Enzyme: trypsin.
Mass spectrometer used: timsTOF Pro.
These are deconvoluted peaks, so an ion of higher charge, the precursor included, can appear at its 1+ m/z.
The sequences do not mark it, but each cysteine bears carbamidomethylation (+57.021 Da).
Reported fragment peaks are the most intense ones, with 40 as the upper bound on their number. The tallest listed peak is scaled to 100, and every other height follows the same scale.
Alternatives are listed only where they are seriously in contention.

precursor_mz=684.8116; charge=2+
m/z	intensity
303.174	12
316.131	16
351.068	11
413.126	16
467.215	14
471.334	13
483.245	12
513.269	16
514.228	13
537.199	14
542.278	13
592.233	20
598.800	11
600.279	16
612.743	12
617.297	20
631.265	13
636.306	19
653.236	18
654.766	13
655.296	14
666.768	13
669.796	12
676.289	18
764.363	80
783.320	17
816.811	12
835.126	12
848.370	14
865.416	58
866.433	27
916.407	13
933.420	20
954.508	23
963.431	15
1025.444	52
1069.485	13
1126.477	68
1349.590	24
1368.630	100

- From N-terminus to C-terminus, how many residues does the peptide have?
  11 amino acid residues.

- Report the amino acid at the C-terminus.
  Arginine, written R.

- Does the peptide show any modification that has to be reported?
  No, none to report.

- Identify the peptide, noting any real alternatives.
  ELTCTFNEAQR
Confidence: 0.99

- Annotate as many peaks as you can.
  303.17 → y(2)
600.28 → y(5)-NH3
617.30 → y(5)
676.29 → prec-NH3++
764.36 → y(6)
848.37 → b(7)-H2O
865.42 → y(7)
1025.44 → y(8)
1126.48 → y(9)

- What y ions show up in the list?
  y2, y5, y6, y7, y8 and y9.